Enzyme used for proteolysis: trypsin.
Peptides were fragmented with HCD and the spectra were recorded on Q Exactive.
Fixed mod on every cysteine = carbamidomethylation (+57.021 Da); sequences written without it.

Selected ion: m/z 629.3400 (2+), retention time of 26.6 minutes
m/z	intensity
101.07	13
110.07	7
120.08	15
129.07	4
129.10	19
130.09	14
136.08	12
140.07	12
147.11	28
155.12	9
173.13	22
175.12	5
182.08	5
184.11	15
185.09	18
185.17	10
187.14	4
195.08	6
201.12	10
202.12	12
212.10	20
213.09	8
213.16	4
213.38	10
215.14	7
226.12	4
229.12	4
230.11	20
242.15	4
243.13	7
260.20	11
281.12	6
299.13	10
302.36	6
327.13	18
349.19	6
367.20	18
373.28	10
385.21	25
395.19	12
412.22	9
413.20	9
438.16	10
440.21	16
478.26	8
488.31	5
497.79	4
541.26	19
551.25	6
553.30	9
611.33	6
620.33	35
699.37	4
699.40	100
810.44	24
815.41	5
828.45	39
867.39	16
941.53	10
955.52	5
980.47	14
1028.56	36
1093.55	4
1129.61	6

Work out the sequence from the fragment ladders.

With m/z 629.3400 and charge 2+, the precursor has a neutral mass of 1256.665 Da.

y series from the C-terminal end, starting value H2O + H+ (19.018):
y1 147.11: +128.09 = K
y2 260.20: +113.09 = L/I
y3 373.28: +113.08 = L/I
y4 488.31: +115.03 = D
y6 699.40: +211.09 = possibly N + P (order not shown)
y7 828.45: +129.05 = E
y8 941.53: +113.08 = L/I
y9 1028.56: +87.03 = S
y10 1129.61: +101.05 = T
How far from the last y ion to MH+? 128.06 = Q

Putting the steps together: QTSLE[gap 211.09]DLLK. This is not a full sequence. Leu and Ile weigh the same, so both are written L.

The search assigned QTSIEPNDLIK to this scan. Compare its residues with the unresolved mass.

PN accounts for the 211.09 gap (calc. 211.096).
The whole peptide comes to 1256.661 Da, against 1256.665 measured.

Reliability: confident
Fragment matches: 147.11 (y1+ +K) | 260.20 (y2+ +I) | 373.28 (y3+ +L) | 488.31 (y4+ +D) | 699.40 (y6+ +PN) | 828.45 (y7+ +E) | 941.53 (y8+ +I) | 1028.56 (y9+ +S) | 1129.61 (y10+ +T) | 230.11 (b2+ +QT) | 129.10 (y1-H2O+) | 130.09 (y1-NH3+) | 810.44 (y7-H2O+) | 212.10 (b2-H2O+) | 213.09 (b2-NH3+) | 299.13 (b3-H2O+) | 412.22 (b4-H2O+) | 413.20 (b4-NH3+) | 541.26 (b5-H2O+) | 867.39 (b8-H2O+) | 980.47 (b9-H2O+) | 1093.55 (b10-H2O+) | 101.07 (a1+) | 202.12 (a2+) | 620.33 (precursor-H2O++) | 173.13 (int SI-CO) | 201.12 (int SI) | 215.14 (int IE-CO) | 229.12 (int DL) | 243.13 (int IE) | 327.13 (int PND) | 440.21 (int PNDL) | 553.30 (int PNDLI)